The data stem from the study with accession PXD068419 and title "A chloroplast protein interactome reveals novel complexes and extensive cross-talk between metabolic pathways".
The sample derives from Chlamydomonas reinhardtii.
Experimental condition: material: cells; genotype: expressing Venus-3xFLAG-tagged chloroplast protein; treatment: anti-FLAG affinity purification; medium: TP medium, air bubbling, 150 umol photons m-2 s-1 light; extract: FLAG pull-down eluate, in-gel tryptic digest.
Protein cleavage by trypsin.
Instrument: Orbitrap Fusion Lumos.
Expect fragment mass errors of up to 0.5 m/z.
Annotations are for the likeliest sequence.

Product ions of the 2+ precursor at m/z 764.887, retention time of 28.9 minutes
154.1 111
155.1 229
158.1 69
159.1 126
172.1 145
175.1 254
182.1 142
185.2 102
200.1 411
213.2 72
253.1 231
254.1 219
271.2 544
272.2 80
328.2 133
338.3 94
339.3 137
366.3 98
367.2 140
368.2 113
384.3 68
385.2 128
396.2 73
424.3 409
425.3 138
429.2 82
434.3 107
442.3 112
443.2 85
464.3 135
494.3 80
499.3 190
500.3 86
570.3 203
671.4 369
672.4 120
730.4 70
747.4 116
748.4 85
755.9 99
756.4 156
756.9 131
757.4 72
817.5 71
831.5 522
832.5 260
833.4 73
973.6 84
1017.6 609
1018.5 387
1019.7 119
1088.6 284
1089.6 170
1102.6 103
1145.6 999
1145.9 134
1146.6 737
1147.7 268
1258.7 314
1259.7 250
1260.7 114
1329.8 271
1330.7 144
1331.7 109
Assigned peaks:
  158.1 y1-NH3
  159.1 immonium W
  172.1 a2
  175.1 y1
  182.1 b2-H2O
  200.1 b2
  253.1 b3-H2O
  271.2 b3
  366.3 b4-H2O
  367.2 b4-NH3
  384.3 b4
  385.2 y3
  424.3 y4-H2O or b5-NH3
  442.3 y4
  494.3 b6-H2O
  499.3 y5
  500.3 y5+i
  570.3 y6
  671.4 y7
  672.4 y7+i
  755.9 precursor-H2O(2+)
  831.5 y8
  832.5 y8+i
  1017.6 y9
  1018.5 y9+i
  1088.6 y10
  1089.6 y10+i
  1145.6 y11
  1258.7 y12
  1259.7 y12+i
  1329.8 y13
  1330.7 y13+i
Top candidate: QAALGAWC[Carbamidomethyl]TAGGPLR
Confidence: very high, 99%
Runners-up: none close
Modifications: carbamidomethylation on C8; Elemental formula: C66H105N21O19S; Matched intensity: 65%; Bonds covered: 12 of 14; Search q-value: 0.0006; Protein: Uncharacterized protein (CHLRE_14g618860v5, A0A2K3CXU2); Position in protein: 1819-1833; Precursor neutral mass: 1527.759 Da; Stretches of unproven order: Q1-A2, P13-L14